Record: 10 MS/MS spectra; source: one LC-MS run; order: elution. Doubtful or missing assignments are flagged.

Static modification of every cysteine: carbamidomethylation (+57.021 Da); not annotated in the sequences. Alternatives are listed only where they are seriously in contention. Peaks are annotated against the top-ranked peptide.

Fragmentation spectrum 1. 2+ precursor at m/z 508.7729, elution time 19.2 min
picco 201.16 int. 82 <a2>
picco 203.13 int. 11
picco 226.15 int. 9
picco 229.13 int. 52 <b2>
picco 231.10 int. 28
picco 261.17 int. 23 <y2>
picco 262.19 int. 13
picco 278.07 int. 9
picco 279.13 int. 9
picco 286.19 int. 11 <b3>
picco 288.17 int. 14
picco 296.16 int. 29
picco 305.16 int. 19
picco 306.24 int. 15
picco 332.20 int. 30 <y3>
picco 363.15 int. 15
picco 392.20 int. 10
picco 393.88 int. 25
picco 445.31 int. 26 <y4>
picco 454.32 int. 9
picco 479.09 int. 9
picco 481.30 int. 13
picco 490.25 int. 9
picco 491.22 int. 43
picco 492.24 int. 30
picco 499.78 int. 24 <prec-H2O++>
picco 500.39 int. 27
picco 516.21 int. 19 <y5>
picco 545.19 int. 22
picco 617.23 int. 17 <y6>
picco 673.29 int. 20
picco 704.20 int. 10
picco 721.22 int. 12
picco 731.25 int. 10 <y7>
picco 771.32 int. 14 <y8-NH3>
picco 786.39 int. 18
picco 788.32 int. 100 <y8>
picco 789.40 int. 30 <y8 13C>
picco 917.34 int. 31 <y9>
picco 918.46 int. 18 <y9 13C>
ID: VEGNTALANK
Estimated probability: 0.99
Monoisotopic mass: 1015.5298 Da
Protein match: Superoxide dismutase [Mn] (sodA, P54375)
Protein's organism: Bacillus subtilis

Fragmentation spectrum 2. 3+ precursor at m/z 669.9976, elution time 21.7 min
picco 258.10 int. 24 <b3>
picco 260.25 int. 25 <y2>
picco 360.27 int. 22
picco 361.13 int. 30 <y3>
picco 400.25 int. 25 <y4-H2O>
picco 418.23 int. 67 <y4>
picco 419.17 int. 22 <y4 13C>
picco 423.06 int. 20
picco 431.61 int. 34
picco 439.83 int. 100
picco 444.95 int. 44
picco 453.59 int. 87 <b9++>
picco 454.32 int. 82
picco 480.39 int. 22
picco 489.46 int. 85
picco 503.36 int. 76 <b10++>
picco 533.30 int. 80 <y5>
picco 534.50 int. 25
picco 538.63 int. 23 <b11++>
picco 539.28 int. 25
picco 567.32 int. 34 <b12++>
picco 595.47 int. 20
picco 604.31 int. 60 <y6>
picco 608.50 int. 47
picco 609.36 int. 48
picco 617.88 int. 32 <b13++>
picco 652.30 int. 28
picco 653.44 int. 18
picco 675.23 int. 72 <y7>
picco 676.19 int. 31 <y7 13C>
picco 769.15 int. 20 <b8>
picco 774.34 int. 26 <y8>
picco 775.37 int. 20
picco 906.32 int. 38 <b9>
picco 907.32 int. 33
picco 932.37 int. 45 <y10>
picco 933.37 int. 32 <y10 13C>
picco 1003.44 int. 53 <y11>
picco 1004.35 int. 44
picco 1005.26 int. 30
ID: GEATDHGTHVAGTVAAN[Deamidated]GTIK
Estimated probability: 0.98
Monoisotopic mass: 2006.9657 Da
Protein match: Minor extracellular protease Vpr (vpr, P29141)
Protein's organism: Bacillus subtilis

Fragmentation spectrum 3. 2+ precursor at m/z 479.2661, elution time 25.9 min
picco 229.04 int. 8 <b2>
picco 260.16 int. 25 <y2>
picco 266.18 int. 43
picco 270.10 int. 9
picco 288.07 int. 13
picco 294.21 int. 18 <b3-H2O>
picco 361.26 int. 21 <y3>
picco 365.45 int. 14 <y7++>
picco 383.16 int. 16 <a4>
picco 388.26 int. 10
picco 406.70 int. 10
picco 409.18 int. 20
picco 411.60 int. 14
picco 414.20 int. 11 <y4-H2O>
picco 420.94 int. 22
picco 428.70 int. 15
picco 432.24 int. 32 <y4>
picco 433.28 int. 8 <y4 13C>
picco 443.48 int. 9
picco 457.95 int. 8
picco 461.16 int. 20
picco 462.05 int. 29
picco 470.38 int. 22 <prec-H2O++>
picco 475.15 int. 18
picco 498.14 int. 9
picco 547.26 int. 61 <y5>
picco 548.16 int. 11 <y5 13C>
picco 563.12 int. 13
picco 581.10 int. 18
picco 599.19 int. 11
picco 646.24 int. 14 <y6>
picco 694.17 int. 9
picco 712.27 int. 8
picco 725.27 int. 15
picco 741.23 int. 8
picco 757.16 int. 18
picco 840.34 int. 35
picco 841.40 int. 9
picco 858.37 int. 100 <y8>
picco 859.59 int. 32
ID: VET[Dehydrated]VDATLK
Estimated probability: 0.90
Monoisotopic mass: 956.5179 Da
Protein match: Methionine-binding lipoprotein MetQ (metQ, O32167)
Protein's organism: Bacillus subtilis

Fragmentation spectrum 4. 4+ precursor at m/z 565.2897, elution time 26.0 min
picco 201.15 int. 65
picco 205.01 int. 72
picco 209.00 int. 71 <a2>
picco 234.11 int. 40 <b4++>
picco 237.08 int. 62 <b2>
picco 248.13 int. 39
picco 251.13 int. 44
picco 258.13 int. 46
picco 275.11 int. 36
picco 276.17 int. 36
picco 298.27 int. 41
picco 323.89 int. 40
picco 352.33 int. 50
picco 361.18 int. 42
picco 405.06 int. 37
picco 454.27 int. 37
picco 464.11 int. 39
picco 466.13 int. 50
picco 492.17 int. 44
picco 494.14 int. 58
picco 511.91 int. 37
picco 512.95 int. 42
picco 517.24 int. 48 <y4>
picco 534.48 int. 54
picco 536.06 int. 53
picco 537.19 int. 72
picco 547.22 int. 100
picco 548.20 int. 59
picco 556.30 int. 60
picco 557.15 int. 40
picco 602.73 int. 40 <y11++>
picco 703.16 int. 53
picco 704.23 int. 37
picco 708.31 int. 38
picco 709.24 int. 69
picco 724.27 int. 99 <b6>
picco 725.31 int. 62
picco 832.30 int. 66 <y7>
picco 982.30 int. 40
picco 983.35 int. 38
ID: HVVMEKPMTATAEEGETLKR at M+1
Estimated probability: 0.99
Monoisotopic mass: 2256.1242 Da
Protein match: scyllo-inositol 2-dehydrogenase (NADP(+)) IolW (iolW, O32223)
Protein's organism: Bacillus subtilis

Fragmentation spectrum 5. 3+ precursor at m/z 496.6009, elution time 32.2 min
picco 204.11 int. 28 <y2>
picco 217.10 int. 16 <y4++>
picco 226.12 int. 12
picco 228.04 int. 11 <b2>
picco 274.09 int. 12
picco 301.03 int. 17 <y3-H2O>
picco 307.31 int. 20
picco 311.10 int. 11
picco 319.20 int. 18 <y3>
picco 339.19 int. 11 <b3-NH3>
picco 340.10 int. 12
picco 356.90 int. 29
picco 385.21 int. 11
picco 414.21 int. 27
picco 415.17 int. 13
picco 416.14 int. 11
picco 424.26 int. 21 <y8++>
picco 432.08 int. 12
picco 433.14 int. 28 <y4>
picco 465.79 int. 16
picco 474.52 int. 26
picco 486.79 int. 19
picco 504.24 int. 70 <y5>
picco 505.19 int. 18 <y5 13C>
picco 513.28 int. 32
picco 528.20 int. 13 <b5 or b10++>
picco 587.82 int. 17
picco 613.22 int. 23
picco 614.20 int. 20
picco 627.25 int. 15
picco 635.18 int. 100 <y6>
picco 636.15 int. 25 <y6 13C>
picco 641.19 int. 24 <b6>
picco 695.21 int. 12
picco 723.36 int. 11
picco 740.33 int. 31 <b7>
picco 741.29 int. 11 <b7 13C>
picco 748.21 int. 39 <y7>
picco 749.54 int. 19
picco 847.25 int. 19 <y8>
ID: LNKN[Deamidated]GLVIMANDGK
Estimated probability: 0.85
Next best: LN[Deamidated]KNGLVIMANDGK (confidence 0.10)
The peaks do not settle the modification site.
Monoisotopic mass: 1486.7814 Da
Protein match: Petrobactin-binding protein YclQ (yclQ, P94421)
Protein's organism: Bacillus subtilis

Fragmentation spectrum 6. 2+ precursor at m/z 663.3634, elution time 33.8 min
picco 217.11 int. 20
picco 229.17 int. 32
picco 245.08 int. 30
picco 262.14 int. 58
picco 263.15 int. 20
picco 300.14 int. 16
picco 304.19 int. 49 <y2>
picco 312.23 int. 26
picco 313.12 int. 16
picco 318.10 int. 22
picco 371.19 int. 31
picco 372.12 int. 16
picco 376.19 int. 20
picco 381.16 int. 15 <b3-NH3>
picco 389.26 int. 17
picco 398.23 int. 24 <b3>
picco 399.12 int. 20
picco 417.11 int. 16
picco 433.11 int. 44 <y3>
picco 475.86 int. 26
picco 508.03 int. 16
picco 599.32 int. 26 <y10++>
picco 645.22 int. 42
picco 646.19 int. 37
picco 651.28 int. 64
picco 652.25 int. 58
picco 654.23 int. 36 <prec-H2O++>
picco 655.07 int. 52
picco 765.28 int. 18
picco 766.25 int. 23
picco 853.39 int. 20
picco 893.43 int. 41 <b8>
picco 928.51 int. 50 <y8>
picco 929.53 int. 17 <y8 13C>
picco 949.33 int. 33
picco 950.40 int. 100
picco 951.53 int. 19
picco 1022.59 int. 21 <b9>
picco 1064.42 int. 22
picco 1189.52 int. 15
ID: QLRPVAIDEER
Estimated probability: 0.99
Monoisotopic mass: 1324.7099 Da
Protein match: Dihydrolipoyllysine-residue succinyltransferase component of 2-oxoglutarate dehydrogenase complex (odhB, P16263)
Protein's organism: Bacillus subtilis

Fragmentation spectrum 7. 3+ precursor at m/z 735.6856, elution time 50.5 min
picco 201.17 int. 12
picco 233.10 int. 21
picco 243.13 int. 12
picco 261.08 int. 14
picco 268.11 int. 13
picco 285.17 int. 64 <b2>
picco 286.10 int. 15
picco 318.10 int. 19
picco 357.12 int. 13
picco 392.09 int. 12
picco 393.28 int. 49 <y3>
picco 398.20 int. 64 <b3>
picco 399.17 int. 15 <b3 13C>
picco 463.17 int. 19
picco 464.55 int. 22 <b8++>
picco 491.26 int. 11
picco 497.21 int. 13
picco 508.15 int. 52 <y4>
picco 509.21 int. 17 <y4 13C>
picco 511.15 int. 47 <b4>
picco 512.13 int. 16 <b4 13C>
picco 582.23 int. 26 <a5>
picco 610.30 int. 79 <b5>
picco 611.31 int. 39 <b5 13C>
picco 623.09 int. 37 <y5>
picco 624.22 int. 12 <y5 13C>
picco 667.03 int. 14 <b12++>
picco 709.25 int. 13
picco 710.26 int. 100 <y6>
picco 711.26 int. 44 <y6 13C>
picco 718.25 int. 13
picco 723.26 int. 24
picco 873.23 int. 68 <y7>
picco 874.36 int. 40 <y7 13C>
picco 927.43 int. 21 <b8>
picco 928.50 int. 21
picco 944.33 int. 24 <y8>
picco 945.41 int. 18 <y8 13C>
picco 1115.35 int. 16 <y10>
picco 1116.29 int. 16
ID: FHLLVPYGYGNAYSN[Deamidated]DAFR
Estimated probability: 0.95
Monoisotopic mass: 2204.0327 Da
Protein match: Uncharacterized protein YybN (yybN, P37490)
Protein's organism: Bacillus subtilis

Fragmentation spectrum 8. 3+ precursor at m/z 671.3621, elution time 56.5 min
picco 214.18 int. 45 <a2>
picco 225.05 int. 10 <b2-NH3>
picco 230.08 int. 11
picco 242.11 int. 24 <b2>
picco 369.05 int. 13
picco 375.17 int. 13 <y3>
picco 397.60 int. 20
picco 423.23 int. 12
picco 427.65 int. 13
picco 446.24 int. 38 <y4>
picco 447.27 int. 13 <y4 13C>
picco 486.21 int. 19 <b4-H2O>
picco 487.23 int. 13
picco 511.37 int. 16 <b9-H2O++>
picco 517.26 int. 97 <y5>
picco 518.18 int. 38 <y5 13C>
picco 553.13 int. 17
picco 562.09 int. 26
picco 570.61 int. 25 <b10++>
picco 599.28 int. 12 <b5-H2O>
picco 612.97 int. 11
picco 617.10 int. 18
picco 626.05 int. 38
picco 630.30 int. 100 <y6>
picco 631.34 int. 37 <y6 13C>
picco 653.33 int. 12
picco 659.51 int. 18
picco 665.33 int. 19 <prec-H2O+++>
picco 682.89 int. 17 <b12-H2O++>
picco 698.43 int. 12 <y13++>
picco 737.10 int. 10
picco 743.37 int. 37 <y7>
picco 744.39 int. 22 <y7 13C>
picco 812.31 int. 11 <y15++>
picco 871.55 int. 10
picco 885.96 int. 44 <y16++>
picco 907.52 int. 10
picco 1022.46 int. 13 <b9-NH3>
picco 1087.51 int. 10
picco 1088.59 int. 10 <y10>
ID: QIFDIHGLDTQ[Deamidated]IIAASIR
Estimated probability: 0.80

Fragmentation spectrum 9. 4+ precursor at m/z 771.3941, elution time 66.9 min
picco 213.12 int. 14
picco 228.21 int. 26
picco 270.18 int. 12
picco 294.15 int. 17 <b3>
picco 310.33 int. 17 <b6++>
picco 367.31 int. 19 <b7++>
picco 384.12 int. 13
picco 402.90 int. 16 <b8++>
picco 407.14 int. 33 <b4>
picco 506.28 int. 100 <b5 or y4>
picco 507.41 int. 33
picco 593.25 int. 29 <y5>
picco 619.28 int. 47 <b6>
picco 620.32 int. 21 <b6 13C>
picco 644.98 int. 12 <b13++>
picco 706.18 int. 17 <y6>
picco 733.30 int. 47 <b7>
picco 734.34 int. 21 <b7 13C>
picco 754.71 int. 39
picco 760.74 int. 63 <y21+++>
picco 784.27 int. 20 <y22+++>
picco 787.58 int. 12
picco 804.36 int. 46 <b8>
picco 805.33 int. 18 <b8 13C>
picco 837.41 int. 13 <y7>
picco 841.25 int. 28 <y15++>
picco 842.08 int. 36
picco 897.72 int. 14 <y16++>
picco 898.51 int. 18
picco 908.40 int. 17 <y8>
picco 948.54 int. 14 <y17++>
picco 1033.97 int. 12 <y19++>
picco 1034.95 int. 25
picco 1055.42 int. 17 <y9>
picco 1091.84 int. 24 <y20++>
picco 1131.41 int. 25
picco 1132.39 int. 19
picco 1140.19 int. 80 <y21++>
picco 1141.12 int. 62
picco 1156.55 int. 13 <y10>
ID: HGVIVINAPN[Deamidated]GNTISTAEHTFAMISSLMR
Estimated probability: 0.90
Next best: HGVIVINAPNGN[Deamidated]TISTAEHTFAMISSLMR (confidence 0.05)
The peaks do not settle the modification site.
Monoisotopic mass: 3081.5376 Da
Protein match: D-3-phosphoglycerate dehydrogenase (serA, P35136)
Protein's organism: Bacillus subtilis

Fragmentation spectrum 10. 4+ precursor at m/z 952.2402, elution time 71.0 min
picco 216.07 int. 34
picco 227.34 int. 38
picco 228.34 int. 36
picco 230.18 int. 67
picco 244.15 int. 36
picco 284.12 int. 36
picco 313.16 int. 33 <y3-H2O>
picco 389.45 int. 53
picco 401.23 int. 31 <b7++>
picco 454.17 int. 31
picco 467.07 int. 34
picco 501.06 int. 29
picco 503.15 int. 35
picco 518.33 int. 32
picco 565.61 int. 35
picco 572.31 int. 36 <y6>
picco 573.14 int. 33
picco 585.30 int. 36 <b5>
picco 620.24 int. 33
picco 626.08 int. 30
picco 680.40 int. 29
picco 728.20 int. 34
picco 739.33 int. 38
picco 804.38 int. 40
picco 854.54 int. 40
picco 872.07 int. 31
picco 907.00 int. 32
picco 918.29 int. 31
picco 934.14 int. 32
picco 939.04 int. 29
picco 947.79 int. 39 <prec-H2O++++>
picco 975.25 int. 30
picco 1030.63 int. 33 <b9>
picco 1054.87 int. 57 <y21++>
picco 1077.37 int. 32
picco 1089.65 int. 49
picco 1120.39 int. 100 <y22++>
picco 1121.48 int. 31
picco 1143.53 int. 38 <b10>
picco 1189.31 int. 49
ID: LRTTISENN[Deamidated]LNFYMTAAAELLEDHDAVTVVAAAIK
Estimated probability: 0.30
Next best: LRTTISEN[Deamidated]NLNFYMTAAAELLEDHDAVTVVAAAIK (confidence 0.20)
The peaks do not settle the modification site.

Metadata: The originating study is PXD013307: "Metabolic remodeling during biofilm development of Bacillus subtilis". The sample under study is from Bacillus subtilis subsp. subtilis NCIB 3610 = ATCC 6051 = DSM 10. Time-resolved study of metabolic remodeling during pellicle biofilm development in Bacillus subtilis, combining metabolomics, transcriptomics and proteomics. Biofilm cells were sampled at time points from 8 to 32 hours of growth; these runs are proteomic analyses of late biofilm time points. Recorded for this sample: strain: NCIB 3610; material: pellicle biofilm cells; time: 32 h. Cleaved with trypsin. Fragmentation technique: HCD. Low-resolution MS/MS; allow 0.5 m/z on fragment masses.